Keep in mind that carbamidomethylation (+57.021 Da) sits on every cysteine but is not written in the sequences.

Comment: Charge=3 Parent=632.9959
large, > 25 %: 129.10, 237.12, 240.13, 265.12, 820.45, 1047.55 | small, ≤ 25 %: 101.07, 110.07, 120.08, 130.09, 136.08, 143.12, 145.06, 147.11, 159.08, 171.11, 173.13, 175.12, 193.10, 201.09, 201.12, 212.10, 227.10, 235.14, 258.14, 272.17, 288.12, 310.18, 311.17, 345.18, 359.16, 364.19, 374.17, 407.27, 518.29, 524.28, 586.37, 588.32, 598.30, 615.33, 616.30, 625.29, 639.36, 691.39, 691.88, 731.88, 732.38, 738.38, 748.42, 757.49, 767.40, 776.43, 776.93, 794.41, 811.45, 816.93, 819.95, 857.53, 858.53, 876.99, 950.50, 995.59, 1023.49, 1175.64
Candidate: TYVASAEKPGVNEQLYK
Confidence in the match: confident, 99%
Close rivals: none in contention
Modified residues: none
Formula: C85H133N21O28
Precursor error: +1.6 ppm
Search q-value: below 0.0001
Source protein: Dedicator of cytokinesis protein 1 (Dock1, Q8BUR4)
Protein's organism: Mus musculus
Measured neutral mass: 1895.966 Da
Ion assignments: 237.12 a2, 1047.55 y9, 129.10 y1-H2O, 265.12 b2, 240.13 internal EK-H2O, 136.08 immonium Y, 767.40 y14²⁺, 816.93 y15²⁺, 147.11 y1, 258.14 internal EK, 732.38 y13²⁺+i, 310.18 y2, 731.88 y13²⁺, 101.07 immonium Q, 143.12 internal VA-CO, 364.19 b3, 359.16 internal ASAE, 588.32 y10²⁺, 130.09 y1-NH3, 159.08 internal AS, 171.11 internal VA, 524.28 y9²⁺, 288.12 internal SAE, 201.09 internal AE, 794.41 y6, 625.29 internal PGVNEQ, 1175.64 y10, 950.50 y8

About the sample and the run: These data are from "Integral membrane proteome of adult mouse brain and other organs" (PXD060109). The origin of the sample is Mus musculus. Conditions of this sample: genotype: wild type; material: lung; extract: integral membrane fraction (carbonate-extracted); time: adult. The peptides come from proteins digested with trypsin.